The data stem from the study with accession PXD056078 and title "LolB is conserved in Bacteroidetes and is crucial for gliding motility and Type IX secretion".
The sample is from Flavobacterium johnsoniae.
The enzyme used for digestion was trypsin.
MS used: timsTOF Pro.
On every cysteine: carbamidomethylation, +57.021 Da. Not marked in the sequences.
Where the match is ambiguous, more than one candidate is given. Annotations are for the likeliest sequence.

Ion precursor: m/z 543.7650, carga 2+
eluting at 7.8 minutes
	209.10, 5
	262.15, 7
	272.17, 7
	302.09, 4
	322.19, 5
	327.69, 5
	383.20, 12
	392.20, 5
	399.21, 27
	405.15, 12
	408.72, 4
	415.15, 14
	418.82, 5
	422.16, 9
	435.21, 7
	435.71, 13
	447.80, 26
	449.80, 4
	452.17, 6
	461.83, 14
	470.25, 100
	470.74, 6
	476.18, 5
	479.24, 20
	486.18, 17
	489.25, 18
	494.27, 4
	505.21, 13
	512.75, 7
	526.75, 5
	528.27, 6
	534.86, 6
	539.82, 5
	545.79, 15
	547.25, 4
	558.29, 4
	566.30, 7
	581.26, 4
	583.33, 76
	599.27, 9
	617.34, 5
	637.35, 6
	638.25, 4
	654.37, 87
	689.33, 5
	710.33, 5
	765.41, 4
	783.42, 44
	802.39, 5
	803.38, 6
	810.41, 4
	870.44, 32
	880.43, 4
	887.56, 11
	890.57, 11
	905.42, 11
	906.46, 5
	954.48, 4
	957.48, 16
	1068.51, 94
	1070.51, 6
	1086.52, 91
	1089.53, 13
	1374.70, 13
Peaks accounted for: [(209.10, "int AH"), (262.15, "y2"), (322.19, "int IAH"), (327.69, "y6²⁺"), (383.20, "y7-H2O²⁺"), (392.20, "y7²⁺"), (399.21, "y3"), (415.15, "b4-H2O"), (470.25, "y4"), (479.24, "y9²⁺"), (486.18, "b5-H2O"), (566.30, "y5-NH3"), (583.33, "y5"), (599.27, "b6-H2O"), (637.35, "y6-NH3"), (654.37, "y6"), (765.41, "y7-H2O"), (783.42, "y7"), (870.44, "y8"), (957.48, "y9"), (1086.52, "parent")]
ID: ESSEAIAHSR (0.99)
Modified residues: none
Mass error: +4.9 ppm
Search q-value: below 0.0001
Protein match: Uncharacterized conserved protein (SAMN05444388_10135, A0A1M5FPD4)
Taxon: Flavobacterium johnsoniae